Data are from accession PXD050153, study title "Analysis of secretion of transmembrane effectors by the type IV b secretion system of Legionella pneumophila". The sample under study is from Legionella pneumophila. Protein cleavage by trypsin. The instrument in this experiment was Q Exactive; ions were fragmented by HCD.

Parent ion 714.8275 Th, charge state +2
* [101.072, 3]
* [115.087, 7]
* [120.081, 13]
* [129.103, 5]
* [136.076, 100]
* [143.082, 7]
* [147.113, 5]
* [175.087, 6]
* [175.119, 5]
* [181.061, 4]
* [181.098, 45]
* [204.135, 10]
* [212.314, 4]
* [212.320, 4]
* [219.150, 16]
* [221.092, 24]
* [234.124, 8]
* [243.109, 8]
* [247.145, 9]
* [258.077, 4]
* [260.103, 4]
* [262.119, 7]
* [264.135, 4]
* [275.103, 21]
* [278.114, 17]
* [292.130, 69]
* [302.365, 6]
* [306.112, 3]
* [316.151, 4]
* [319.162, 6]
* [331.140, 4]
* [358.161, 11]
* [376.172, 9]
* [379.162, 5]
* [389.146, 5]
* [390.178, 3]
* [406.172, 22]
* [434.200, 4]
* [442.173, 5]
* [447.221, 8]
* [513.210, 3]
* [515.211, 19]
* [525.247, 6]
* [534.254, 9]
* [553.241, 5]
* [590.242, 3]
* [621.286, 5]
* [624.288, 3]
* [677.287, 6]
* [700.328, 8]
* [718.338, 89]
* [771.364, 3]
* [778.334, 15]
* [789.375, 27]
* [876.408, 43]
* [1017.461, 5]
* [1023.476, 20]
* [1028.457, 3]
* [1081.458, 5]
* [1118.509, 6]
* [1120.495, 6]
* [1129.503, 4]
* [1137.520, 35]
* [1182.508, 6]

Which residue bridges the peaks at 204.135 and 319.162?
Gap: 115.027 | Match: aspartate (D) | Residue mass: 115.027

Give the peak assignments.
147.113	y1 +K
204.135	y2 +G
319.162	y3 +D
447.221	y5 +GA
534.254	y6 +S
621.286	y7 +S
718.338	y8 +P
789.375	y9 +A
876.408	y10 +S
1023.476	y11 +F
1137.520	y12 +N
292.130	b2 +YQ
406.172	b3 +N
553.241	b4 +F
129.103	y1-H2O
700.328	y8-H2O
771.364	y9-H2O
1120.495	y12-NH3
624.288	y13-H2O^2
275.103	b2-NH3
389.146	b3-NH3
264.135	a2
525.247	a4
234.124	internal NF-CO
243.109	internal QN
262.119	internal NF
390.178	internal QNF
515.211	internal PSSGAD
101.072	imm Q
120.081	imm F
136.076	imm Y

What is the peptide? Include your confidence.
YQNFSAPSSGADGK
ID confidence: confident

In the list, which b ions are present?
b2, b3 and b4.

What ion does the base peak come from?
m/z 136.076 is due to imm Y, that is, the immonium ion of tyrosine.

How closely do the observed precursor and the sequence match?
Against the calculated m/z of 714.8231, the error is +6.1 ppm.

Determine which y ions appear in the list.
y1, y2, y3, y5, y6, y7, y8, y9, y10, y11 and y12.